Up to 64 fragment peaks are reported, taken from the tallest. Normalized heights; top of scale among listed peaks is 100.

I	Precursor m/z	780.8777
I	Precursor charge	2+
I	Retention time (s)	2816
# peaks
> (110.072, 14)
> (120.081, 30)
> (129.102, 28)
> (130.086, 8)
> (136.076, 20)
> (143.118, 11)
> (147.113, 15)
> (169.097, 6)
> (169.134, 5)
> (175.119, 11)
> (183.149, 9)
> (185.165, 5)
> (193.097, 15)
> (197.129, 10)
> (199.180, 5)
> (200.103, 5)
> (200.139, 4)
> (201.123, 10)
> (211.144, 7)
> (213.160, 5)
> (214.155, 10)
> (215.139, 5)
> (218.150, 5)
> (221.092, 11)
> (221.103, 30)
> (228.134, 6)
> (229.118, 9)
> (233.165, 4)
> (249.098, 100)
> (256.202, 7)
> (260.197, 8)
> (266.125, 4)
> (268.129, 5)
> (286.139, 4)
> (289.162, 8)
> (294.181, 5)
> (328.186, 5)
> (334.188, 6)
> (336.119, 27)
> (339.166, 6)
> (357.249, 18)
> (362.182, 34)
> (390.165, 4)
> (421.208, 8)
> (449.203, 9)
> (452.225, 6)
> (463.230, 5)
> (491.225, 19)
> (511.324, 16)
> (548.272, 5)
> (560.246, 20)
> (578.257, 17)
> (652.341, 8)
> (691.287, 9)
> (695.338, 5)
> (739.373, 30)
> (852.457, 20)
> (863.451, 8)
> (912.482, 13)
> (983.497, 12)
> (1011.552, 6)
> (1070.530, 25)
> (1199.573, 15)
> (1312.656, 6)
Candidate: [-17.0265]-QHLESMISSLYGGR - confident
Mods: cyclisation to pyroglutamate on the N-terminus; Bond coverage: 10 of 13; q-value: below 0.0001; From protein: ATP-dependent zinc metalloprotease FtsH (hflB, B6END6); Location: 461-474
Assigned peaks: 175.119 [y1], 289.162 [y3], 452.225 [y4], 652.341 [y6], 739.373 [y7], 852.457 [y8], 983.497 [y9], 1070.530 [y10], 1199.573 [y11], 1312.656 [y12], 249.098 [b2], 362.182 [b3], 491.225 [b4], 578.257 [b5], 560.246 [b5-H2O], 691.287 [b6-H2O], 221.103 [a2], 334.188 [a3], 463.230 [a4], 201.123 [internal IS], 421.208 [internal SLYG], 110.072 [Imm-H], 136.076 [Imm-Y]
Looks chimeric with: GYDLVVPSTYFVAK, 2+, precursor 779.91. Ions: 147.113 [y1], 218.150 [y2], 221.092 [b2], 336.119 [b3], 449.203 [b4], 548.272 [b5], 912.482 [y8], 1011.552 [y9]

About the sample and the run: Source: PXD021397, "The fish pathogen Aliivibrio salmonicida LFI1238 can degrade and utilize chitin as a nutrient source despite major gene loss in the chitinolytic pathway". The biological material was derived from Aliivibrio salmonicida LFI1238. The proteins were cleaved with trypsin. Setup: Q Exactive, HCD.